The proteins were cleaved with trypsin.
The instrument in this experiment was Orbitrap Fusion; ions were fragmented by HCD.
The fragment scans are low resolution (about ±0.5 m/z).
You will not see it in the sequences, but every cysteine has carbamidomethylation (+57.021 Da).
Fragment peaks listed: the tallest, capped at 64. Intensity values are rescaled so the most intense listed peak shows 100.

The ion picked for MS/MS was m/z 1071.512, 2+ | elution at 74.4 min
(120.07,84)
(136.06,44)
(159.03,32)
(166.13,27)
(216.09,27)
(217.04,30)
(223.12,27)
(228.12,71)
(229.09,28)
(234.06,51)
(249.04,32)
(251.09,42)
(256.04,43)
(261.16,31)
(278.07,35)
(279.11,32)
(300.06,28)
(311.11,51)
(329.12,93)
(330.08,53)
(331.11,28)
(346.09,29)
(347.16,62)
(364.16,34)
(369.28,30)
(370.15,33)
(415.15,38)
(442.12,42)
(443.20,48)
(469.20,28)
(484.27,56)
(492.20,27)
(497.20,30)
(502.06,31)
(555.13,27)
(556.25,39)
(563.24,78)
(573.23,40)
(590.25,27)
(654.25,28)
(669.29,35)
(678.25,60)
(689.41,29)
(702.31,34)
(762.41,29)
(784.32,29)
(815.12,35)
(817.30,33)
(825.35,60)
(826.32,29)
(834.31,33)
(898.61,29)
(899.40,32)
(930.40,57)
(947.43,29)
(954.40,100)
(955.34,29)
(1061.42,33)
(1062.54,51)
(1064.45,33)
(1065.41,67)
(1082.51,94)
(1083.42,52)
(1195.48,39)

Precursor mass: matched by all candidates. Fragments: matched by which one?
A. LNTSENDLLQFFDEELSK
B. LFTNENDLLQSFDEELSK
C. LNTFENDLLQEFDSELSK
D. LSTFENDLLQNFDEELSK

C

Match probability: 0.99
Assignments: 120.07 -> imm. F, 216.09 -> y2-H2O, 217.04 -> y2-NH3, 228.12 -> b2, 234.06 -> y2, 311.11 -> b3-H2O, 329.12 -> b3, 347.16 -> y3, 563.24 -> y5, 678.25 -> y6, 817.30 -> b7-NH3, 825.35 -> y7, 826.32 -> y7 isotope, 834.31 -> b7, 898.61 -> y15-H2O^2, 930.40 -> b8-NH3, 947.43 -> b8, 954.40 -> y8, 955.34 -> y8 isotope, 1062.54 -> precursor-H2O^2, 1082.51 -> y9, 1083.42 -> y9 isotope, 1195.48 -> y10